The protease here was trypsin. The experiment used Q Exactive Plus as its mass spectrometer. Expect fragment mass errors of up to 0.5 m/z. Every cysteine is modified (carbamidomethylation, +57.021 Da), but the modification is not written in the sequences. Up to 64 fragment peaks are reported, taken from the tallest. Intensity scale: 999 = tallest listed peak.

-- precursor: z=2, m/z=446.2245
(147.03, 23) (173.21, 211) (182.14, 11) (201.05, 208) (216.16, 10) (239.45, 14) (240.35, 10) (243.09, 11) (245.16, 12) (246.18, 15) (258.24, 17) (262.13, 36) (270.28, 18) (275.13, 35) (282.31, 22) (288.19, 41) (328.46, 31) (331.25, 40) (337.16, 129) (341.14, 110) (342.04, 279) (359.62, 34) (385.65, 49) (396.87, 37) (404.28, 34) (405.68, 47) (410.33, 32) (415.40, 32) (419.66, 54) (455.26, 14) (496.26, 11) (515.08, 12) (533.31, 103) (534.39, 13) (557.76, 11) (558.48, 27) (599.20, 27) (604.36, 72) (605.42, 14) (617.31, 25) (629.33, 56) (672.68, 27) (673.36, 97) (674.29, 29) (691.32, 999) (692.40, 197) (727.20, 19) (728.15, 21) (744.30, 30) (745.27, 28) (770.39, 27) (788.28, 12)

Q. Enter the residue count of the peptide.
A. It has 8 residues.

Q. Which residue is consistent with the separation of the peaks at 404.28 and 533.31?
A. Between the peaks lies a gap of 129.03, matching glutamate (E), for which the residue mass is 129.04.

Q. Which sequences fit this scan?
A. SLSAEEQK
P(correct): 0.99

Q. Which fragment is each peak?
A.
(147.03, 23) [y1] (173.21, 211) [a2] (182.14, 11) [?] (201.05, 208) [b2] (216.16, 10) [?] (239.45, 14) [?] (240.35, 10) [?] (243.09, 11) [?] (245.16, 12) [?] (246.18, 15) [?] (258.24, 17) [?] (262.13, 36) [?] (270.28, 18) [?] (275.13, 35) [y2] (282.31, 22) [?] (288.19, 41) [b3] (328.46, 31) [?] (331.25, 40) [a4] (337.16, 129) [y6-H2O 2+] (341.14, 110) [b4-H2O] (342.04, 279) [?] (359.62, 34) [?] (385.65, 49) [?] (396.87, 37) [?] (404.28, 34) [y3] (405.68, 47) [?] (410.33, 32) [?] (415.40, 32) [?] (419.66, 54) [?] (455.26, 14) [?] (496.26, 11) [?] (515.08, 12) [?] (533.31, 103) [y4] (534.39, 13) [y4 isotope] (557.76, 11) [?] (558.48, 27) [?] (599.20, 27) [?] (604.36, 72) [y5] (605.42, 14) [y5 isotope] (617.31, 25) [b6] (629.33, 56) [?] (672.68, 27) [?] (673.36, 97) [y6-H2O] (674.29, 29) [?] (691.32, 999) [y6] (692.40, 197) [y6 isotope] (727.20, 19) [?] (728.15, 21) [?] (744.30, 30) [?] (745.27, 28) [?] (770.39, 27) [?] (788.28, 12) [?]

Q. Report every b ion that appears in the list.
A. b2, b3 and b6.

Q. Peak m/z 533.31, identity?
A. m/z 533.31 is due to y4, that is, the last 4 residues (EEQK), charge 1+.